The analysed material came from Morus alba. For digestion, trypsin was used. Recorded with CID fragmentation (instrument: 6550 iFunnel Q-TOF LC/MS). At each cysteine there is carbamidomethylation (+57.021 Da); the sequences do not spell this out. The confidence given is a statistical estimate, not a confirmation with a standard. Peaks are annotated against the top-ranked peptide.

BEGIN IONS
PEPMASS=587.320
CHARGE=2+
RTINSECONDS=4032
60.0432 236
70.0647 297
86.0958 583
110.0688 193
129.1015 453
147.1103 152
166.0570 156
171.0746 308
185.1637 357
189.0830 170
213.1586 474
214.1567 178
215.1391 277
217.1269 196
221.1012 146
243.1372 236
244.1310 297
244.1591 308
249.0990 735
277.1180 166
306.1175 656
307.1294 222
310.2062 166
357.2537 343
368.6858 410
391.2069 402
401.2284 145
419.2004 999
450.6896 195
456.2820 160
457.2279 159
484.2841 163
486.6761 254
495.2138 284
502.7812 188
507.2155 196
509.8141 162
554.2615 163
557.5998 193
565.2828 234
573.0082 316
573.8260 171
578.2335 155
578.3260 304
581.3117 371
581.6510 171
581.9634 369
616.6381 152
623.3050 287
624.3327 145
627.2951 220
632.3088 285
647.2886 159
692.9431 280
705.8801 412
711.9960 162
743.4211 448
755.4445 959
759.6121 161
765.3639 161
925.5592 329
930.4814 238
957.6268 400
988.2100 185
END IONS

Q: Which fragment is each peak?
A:
y1 147.1103
y3 357.2537
y7 755.4445
y9 925.5592
b2 249.0990
b3 306.1175
b4 419.2004
b6 647.2886
b9 930.4814
y1-H2O 129.1015
b9-NH3 2+ 457.2279
a2 221.1012
a4 391.2069
prec-H2O 2+ 578.3260
imm. P 70.0647
imm. L/I 86.0958
imm. H 110.0688

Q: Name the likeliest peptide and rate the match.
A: (pyro)-QHGLPMGLLPK
Conf.: good

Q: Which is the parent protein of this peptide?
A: DUF538 domain-containing protein (L484_015854, W9RDZ7, Morus notabilis), residues 38 to 48.

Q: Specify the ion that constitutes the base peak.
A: The ion at m/z 419.2004 is b4, corresponding to the first 4 residues (QHGL), charge 1+.